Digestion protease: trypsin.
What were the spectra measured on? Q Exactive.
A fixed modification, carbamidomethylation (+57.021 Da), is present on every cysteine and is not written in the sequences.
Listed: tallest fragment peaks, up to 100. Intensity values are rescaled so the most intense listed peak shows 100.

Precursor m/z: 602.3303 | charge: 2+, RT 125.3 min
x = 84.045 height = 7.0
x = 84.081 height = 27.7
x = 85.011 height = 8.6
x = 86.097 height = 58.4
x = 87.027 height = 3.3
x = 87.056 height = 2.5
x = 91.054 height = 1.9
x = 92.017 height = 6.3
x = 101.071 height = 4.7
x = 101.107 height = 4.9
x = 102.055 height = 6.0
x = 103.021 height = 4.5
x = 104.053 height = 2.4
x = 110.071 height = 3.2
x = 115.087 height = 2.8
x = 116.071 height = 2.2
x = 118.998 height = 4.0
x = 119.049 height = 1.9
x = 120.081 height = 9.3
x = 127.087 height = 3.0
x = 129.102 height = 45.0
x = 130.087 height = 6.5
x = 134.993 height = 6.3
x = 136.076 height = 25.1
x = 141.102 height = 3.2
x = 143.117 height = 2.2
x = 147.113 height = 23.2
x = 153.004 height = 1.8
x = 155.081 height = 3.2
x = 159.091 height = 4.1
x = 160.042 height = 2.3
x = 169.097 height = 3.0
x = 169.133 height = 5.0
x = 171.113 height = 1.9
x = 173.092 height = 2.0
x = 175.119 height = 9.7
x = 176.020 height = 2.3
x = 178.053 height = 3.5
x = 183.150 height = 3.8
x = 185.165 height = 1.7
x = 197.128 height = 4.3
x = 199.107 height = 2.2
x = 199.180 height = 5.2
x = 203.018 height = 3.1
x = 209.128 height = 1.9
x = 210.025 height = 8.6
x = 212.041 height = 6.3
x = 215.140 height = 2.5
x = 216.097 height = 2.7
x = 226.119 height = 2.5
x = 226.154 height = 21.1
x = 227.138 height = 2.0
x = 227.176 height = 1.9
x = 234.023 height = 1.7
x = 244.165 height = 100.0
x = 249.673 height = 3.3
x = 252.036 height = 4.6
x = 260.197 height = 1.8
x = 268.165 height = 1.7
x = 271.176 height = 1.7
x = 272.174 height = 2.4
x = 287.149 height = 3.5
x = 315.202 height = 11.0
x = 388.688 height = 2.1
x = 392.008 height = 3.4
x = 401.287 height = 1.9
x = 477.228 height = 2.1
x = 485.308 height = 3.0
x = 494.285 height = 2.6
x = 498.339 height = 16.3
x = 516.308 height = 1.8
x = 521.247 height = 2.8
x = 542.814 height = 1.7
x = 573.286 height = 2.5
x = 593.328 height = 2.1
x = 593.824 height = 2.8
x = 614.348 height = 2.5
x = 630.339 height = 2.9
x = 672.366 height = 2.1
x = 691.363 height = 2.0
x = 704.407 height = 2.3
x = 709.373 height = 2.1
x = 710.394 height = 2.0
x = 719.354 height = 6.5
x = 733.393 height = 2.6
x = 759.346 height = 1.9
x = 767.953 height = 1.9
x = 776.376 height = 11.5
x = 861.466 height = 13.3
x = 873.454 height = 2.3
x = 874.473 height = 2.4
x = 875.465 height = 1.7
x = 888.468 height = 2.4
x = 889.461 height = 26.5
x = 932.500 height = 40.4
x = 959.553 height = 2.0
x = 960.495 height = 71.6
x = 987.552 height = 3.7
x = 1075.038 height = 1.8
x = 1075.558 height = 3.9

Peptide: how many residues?
It contains 10 residues.

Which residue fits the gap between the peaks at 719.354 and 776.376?
The gap equals 57.022 and corresponds to glycine (G), which has a residue mass of 57.021.

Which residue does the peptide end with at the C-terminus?
It is lysine (K).

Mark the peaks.
84.045 -> immonium E-H2O, 84.081 -> immonium K-NH3, 86.097 -> immonium L/I, 101.107 -> immonium K, 102.055 -> immonium E, 104.053 -> immonium M, 120.081 -> immonium F, 129.102 -> y1-H2O, 130.087 -> y1-NH3, 141.102 -> internal AP-CO, 143.117 -> internal GL-CO, 147.113 -> y1, 169.097 -> internal AP, 171.113 -> internal GL, 226.154 -> y2-H2O, 227.138 -> y2-NH3, 244.165 -> y2, 315.202 -> y3, 388.688 -> b6++, 477.228 -> b3, 485.308 -> y5, 573.286 -> b4-NH3, 593.328 -> precursor-H2O++, 593.824 -> precursor-H2O++ isotope, 614.348 -> y6, 691.363 -> a5, 719.354 -> b5, 759.346 -> b6-NH3, 776.376 -> b6, 861.466 -> a7, 889.461 -> b7, 932.500 -> a8, 960.495 -> b8

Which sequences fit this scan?
(ac)-MFRIEGLAPK
Match probability: 99%
Not ruled out: none

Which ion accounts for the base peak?
m/z 244.165 is y2: the last 2 residues (PK), charge 1+.

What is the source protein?
Mitochondrial import receptor subunit TOM5 homolog (TOMM5, Q8N4H5, Homo sapiens), residues 1 to 10; number of other genes with the same peptide: 1.

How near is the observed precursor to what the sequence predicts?
From the calculated m/z, 602.3314, an error of -1.8 ppm follows.

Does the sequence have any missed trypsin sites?
1 found, after R3.